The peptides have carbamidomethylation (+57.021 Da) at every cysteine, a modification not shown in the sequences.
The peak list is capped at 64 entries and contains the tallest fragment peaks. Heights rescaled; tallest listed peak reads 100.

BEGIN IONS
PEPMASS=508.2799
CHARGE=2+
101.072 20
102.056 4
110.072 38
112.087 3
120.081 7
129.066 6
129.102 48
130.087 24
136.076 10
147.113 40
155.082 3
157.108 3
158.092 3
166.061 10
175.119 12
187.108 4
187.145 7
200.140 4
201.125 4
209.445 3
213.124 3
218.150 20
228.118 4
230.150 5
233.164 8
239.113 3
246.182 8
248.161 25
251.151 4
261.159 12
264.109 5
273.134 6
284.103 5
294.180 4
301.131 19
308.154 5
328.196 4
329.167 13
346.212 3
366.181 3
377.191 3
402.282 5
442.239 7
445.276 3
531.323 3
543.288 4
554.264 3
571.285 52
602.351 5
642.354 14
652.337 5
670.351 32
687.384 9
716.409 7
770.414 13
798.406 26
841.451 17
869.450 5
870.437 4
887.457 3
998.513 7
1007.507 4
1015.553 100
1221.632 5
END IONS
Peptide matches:
1. RGDLEVQAK (0.99)
Modified residues: none
Mass error: -0.6 ppm
Bonds covered: 5 of 8
Neutral mass: 1014.545 Da
Residues whose order the peaks leave open: R1-L4
Interpreted peaks: 1015.55 [p], 571.29 [b5], 129.10 [y1-18], 147.11 [y1], 670.35 [b6], 798.41 [b7], 130.09 [y1-17], 218.15 [y2], 101.07 [Imm-Q], 841.45 [y8-18], 642.35 [a6], 770.41 [a7], 442.24 [b4], 652.34 [b6-18], 869.45 [b8], 200.14 [y2-18], 543.29 [a5], 102.06 [Imm-E], 328.20 [y3-18], 201.13 [y2-17], 554.26 [b5-17], 112.09 [Imm-R-17], 445.28 [y4], 346.21 [y3]

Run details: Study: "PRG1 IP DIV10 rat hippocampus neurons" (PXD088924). Sample organism: Rattus norvegicus. Proteolytic enzyme: trypsin. Source instrument: Q Exactive HF-X. Fragment m/z values are singly charged equivalents where a charge could be assigned, and as recorded otherwise.